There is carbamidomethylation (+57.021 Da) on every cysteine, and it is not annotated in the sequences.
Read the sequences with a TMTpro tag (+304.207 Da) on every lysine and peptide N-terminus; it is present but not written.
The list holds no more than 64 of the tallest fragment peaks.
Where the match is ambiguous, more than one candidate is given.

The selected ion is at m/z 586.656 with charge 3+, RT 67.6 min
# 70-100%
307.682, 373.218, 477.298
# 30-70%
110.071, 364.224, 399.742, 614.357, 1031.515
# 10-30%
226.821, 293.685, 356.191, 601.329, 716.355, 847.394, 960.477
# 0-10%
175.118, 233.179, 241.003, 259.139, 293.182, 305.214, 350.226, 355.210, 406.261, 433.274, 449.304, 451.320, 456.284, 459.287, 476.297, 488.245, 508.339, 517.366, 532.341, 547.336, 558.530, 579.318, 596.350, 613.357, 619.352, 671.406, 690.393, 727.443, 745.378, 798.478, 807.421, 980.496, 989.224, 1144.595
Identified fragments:
y1 +R	175.118
y3 +PT	373.218
y4 +D	488.245
y5 +I	601.329
y6 +D	716.355
y7 +M	847.394
y8 +L	960.477
y9 +A	1031.515
y10 +I	1144.595
b1 +T	406.261
b2 +A	477.298
b3 +H	614.357
b3(2+)	307.682
b4 +I	727.443
b4(2+)	364.224
b5 +A	798.478
b5(2+)	399.742
b6(2+) +L	456.284
b8(2+) +MD	579.318
y2-NH3	259.139
y3-H2O	355.210
y3-NH3	356.191
b2-H2O	459.287
b3-H2O	596.350
a2	449.304
imm. H	110.071
intact tag	305.214
Candidate: TAHIALMDIDPTR
Posterior probability: 99%
Modifications: only the fixed ones
Chemical formula: C70[13C]7H129N19[15N]2O23S
Calculated mass: 1756.9466 Da
Intensity explained: 87%
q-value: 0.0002

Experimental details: The protein sample was treated with trypsin for digestion. Measurements were performed with Orbitrap Fusion Lumos as the instrument.